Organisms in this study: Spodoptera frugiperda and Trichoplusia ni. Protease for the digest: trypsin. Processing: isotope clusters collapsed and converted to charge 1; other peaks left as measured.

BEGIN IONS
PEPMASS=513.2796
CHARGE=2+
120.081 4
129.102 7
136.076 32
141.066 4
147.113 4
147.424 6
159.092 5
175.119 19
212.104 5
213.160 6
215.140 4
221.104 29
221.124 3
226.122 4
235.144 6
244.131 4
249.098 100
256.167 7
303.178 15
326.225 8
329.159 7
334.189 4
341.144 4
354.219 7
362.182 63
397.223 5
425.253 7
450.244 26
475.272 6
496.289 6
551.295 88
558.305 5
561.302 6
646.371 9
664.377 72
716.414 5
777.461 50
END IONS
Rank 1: (pyro)-QHLLTFGAR, 0.99
Mods: cyclisation to pyroglutamate on the N-terminus
Chemical formula: C47H72N14O12
Error: -0.7 ppm
Matched intensity: 77%
Backbone bonds with an ion: 6 of 8
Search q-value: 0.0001
Residues whose order the peaks leave open: Q1-H2, G7-A8
Fragment matches: 120.081: immonium F; 175.119: y1; 215.140: int LT; 221.104: a2; 249.098: b2; 303.178: y3; 334.189: a3; 362.182: b3; 450.244: y4; 475.272: b4; 551.295: y5; 558.305: b5-H2O; 646.371: y6-H2O; 664.377: y6; 777.461: y7